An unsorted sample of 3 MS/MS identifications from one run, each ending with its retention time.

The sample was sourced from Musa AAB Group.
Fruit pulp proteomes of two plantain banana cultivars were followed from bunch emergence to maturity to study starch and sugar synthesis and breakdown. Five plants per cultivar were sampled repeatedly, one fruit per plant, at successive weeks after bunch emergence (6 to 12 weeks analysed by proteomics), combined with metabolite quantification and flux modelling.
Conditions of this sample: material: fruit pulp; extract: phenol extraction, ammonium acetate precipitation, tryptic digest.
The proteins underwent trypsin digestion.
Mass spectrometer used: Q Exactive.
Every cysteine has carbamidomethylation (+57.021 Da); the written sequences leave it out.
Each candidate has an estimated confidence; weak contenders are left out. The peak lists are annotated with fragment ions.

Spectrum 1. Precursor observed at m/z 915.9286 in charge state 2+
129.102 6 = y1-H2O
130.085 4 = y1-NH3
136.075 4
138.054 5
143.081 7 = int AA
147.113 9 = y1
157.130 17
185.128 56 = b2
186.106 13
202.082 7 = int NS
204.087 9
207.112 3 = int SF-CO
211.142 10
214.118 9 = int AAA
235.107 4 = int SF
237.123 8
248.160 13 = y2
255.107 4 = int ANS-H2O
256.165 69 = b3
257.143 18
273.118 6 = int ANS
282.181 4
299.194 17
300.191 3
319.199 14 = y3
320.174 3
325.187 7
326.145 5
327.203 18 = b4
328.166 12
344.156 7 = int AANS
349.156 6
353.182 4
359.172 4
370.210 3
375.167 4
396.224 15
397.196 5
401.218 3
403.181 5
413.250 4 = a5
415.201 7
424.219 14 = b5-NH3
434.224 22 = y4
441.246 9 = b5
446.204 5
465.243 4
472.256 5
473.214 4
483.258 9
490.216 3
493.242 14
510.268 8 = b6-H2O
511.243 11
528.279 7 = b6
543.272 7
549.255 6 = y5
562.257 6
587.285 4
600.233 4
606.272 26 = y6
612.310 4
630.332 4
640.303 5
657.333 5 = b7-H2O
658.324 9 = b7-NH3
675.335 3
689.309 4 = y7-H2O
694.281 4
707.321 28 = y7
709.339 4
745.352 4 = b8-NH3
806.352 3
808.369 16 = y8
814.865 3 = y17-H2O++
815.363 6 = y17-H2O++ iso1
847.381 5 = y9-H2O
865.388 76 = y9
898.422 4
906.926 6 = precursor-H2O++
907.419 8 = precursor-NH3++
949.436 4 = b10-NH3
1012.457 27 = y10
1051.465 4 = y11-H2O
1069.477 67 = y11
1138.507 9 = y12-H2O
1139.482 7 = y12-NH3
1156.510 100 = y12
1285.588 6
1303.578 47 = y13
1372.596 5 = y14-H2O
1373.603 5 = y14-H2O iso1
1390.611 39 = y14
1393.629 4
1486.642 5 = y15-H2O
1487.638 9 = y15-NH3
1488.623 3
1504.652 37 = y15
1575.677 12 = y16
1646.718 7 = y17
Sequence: IAAANSFSGFGTTGDDATK, very strong, 99%
tR = 31.6 min

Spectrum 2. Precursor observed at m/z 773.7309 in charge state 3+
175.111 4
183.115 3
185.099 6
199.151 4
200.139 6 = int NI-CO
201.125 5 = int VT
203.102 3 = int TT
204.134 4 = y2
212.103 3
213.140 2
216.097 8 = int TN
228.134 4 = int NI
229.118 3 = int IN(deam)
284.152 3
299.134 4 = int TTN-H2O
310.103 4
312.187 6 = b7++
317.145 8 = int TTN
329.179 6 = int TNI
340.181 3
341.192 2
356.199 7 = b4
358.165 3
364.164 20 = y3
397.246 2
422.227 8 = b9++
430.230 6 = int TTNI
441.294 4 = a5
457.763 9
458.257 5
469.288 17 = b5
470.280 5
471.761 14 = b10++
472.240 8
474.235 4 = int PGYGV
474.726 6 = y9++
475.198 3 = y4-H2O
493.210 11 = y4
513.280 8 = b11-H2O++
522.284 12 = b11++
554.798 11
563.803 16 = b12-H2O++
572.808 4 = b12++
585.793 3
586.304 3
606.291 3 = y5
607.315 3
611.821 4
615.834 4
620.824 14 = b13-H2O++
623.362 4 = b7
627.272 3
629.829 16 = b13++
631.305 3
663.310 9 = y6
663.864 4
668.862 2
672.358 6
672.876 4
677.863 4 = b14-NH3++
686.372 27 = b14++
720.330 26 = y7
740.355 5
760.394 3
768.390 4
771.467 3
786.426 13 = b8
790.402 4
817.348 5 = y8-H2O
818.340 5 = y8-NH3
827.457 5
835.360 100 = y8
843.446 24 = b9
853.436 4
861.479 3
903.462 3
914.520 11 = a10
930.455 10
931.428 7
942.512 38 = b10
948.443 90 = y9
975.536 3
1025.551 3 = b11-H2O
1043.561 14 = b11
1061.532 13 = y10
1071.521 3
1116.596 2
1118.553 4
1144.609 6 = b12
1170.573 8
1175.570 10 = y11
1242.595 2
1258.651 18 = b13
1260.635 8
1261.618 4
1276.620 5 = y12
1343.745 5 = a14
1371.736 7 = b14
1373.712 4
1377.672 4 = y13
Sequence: AAGRLPGYGVTTNIIN(deam)GGLECGK, very strong, 99%
tR = 33.2 min

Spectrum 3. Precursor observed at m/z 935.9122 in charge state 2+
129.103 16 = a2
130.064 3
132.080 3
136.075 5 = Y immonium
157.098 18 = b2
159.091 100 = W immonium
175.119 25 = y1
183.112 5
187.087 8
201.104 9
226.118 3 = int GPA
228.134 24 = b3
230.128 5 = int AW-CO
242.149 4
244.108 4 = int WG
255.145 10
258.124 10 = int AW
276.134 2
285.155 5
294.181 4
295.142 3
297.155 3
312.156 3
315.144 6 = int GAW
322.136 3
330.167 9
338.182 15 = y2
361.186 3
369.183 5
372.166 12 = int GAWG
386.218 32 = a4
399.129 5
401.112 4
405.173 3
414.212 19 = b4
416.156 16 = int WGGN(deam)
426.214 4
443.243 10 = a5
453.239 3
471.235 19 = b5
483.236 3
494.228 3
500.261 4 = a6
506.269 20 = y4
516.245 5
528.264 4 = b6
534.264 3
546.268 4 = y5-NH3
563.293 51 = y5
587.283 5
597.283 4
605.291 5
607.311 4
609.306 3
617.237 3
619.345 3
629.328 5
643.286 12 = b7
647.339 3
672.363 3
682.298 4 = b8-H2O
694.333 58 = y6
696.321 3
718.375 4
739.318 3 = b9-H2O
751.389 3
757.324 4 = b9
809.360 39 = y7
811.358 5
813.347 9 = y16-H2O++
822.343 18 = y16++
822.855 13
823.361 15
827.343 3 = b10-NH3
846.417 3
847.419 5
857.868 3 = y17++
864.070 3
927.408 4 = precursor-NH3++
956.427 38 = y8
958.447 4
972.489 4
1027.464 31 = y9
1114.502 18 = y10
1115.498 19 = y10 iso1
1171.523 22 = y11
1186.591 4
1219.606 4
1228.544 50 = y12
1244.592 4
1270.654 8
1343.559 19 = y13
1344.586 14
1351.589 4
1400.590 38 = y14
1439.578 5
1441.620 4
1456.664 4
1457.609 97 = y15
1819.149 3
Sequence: VGAWGGN(deam)GGSAFDMGPAYR, very strong, 99%
tR = 35.9 min